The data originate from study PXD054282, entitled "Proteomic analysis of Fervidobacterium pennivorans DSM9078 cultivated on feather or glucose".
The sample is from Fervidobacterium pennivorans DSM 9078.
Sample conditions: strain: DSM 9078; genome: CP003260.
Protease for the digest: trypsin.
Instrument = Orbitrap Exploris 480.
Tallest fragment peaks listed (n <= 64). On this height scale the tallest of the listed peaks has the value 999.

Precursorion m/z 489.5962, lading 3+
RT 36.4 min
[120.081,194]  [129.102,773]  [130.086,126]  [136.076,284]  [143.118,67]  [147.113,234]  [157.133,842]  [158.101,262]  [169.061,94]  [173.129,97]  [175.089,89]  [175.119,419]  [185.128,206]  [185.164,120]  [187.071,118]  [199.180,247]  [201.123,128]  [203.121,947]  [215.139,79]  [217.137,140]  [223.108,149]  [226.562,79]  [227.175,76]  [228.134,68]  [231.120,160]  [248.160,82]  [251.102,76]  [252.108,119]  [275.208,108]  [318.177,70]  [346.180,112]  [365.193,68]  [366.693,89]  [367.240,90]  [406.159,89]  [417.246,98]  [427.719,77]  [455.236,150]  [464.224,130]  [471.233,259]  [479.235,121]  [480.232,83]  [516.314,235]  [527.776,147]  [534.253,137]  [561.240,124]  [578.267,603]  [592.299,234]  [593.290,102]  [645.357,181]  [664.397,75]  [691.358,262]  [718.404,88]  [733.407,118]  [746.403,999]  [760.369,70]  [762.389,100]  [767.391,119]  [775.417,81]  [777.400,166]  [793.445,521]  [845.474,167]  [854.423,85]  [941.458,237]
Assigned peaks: 129.10 [y1-H2O], 130.09 [y1-NH3], 136.08 [Imm-Y], 147.11 [y1], 169.06 [b2-H2O], 187.07 [b2], 318.18 [y3], 427.72 [y7²⁺], 455.24 [y4], 471.23 [y8²⁺], 527.78 [y9²⁺], 592.30 [y5], 691.36 [y6], 854.42 [y7], 941.46 [y8]
Best match: EGLIISYVHHNGK [very strong]
Chemical formula: C66H103N19O19; Theoretical neutral mass: 1465.7678 Da; Mass error: -0.7 ppm; Intensity explained: 25%; Bonds covered: 9 of 12; Source protein: Elongation factor Ts (tsf, H9UB54); Organism: Fervidobacterium pennivorans; Precursor neutral mass: 1465.767 Da
Likely interfering peptide: MVTEVIER/2 at m/z 488.76, with 175.12 [y1], 417.25 [y3], 516.31 [y4], 645.36 [y5], 746.40 [y6], 845.47 [y7]